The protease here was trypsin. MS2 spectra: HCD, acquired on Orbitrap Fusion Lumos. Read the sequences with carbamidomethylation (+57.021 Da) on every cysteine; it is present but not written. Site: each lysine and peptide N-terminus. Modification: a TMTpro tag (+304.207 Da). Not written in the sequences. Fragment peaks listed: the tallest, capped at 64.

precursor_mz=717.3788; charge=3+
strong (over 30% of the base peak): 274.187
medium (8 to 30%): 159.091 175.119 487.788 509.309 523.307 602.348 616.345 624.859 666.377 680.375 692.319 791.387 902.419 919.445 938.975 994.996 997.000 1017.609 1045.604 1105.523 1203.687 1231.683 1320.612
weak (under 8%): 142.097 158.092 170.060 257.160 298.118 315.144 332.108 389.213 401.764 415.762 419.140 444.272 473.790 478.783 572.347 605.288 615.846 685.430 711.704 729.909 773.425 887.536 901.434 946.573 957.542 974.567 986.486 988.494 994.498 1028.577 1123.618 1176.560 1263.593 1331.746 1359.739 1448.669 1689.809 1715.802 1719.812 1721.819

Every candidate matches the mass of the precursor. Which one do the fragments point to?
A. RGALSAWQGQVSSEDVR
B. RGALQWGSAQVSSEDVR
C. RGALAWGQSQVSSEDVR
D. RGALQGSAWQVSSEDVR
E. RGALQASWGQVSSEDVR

D

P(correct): 99%
What each peak is:
m/z 274.187: y2
m/z 680.375: b10^2
m/z 159.091: immonium W
m/z 791.387: y7
m/z 692.319: y6
m/z 1017.609: a8
m/z 175.119: y1
m/z 919.445: y8
m/z 523.307: b8^2
m/z 487.788: b7^2
m/z 1045.604: b8
m/z 616.345: b9^2
m/z 1105.523: y9
m/z 938.975: b15^2
m/z 1203.687: a9
m/z 902.419: y8-NH3
m/z 1231.683: b9
m/z 1320.612: y12
m/z 257.160: y2-NH3
m/z 572.347: b3-NH3
m/z 729.909: b11^2
m/z 389.213: y3
m/z 1176.560: y10
m/z 605.288: y5
m/z 1028.577: b8-NH3
m/z 685.430: b4-NH3
m/z 1689.809: y16
m/z 315.144: int. WQ
m/z 974.567: b7
m/z 946.573: a7
m/z 415.762: b5^2
m/z 901.434: y8-H2O
m/z 444.272: b6^2
m/z 1359.739: b10
m/z 158.092: y1-NH3
m/z 1263.593: y11
m/z 419.140: int. SSED
m/z 957.542: b7-NH3
m/z 332.108: int. SED
m/z 478.783: b7-H2O^2
m/z 1331.746: a10
m/z 711.704: prec-NH3^3
m/z 1448.669: y13
m/z 773.425: b12^2
m/z 887.536: b6